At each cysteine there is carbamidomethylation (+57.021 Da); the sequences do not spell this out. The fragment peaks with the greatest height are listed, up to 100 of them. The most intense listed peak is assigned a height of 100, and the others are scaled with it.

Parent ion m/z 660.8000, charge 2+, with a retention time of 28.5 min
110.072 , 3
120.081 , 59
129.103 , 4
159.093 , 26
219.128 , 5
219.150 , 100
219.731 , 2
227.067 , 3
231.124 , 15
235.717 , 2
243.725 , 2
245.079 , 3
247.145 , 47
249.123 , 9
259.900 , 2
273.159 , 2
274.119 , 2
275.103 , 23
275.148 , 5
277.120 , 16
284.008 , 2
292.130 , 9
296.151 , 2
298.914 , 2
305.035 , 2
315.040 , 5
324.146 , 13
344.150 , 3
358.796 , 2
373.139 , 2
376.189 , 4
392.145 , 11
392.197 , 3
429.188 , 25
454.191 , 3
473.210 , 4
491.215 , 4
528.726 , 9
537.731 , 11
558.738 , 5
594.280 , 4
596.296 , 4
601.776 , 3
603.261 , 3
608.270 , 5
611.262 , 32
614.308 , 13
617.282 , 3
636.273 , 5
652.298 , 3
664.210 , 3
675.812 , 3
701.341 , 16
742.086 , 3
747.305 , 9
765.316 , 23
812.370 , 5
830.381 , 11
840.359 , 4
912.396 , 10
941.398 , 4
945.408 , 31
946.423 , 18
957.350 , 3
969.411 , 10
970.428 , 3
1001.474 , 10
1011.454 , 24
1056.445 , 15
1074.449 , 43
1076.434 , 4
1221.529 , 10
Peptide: VFEDESGKHWS, probability 0.99
PTMs: none
Bonds covered: 9 of 10
Protein match: D-aminoacyl-tRNA deacylase 1 (DTD1, Q8TEA8)
Residues: 54-64
Identified fragments:
292.130: y2 +WS
429.188: y3 +H
614.308: y5 +GK
701.341: y6 +S
830.381: y7 +E
945.408: y8 +D
473.210: y8 2+
1074.449: y9 +E
537.731: y9 2+
1221.529: y10 +F
611.262: y10 2+
247.145: b2 +VF
376.189: b3 +E
491.215: b4 +D
608.270: b10 2+
274.119: y2-H2O
596.296: y5-H2O
812.370: y7-H2O
1056.445: y9-H2O
528.726: y9-H2O 2+
1011.454: b9-H2O
219.150: a2
227.067: internal ED-H2O
245.079: internal ED
249.123: internal FE-CO
273.159: internal SGK
277.120: internal FE
296.151: internal HW-CO
324.146: internal HW
392.145: internal FED
110.072: H immonium
120.081: F immonium
159.093: W immonium

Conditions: The material is from Homo sapiens. Tandem mass spectra were obtained by HCD.